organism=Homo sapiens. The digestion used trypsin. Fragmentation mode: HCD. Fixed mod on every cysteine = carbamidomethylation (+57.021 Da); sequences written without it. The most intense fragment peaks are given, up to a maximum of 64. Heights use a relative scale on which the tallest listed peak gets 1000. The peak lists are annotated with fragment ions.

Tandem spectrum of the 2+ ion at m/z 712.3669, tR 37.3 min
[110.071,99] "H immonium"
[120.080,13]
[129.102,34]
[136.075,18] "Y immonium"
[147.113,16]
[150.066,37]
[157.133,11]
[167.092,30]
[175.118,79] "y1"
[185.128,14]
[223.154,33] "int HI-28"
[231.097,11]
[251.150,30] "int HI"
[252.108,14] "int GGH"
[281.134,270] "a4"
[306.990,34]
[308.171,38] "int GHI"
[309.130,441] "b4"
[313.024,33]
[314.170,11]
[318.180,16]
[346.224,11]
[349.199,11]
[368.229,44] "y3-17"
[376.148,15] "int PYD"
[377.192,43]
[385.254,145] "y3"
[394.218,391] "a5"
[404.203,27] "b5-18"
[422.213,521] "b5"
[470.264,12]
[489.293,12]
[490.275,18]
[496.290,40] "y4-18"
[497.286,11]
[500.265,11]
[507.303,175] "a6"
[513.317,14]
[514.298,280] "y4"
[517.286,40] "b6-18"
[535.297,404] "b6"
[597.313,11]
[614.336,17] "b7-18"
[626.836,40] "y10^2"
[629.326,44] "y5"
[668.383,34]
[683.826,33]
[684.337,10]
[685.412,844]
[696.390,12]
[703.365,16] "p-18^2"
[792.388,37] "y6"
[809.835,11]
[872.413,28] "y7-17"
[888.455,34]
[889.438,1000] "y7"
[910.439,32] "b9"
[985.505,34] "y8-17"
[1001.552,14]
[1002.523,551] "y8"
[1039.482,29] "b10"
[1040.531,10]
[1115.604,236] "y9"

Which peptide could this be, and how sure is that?
GGGHILPYDQ[Deamidated]PLR
Estimated confidence: 0.99
Close rivals: none in contention

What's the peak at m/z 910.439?
The ion b9 gives the peak at m/z 910.439; it corresponds to the first 9 residues (GGGHILPYD), charge 1+.

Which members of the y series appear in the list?
y1, y3, y4, y5, y6, y7, y8, y9 and y10.

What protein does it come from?
Probable serine carboxypeptidase CPVL (CPVL, Q9H3G5), residues 445 to 457.

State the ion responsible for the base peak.
The annotation at m/z 889.438 is y7, which stands for the last 7 residues (PYDQPLR), charge 1+.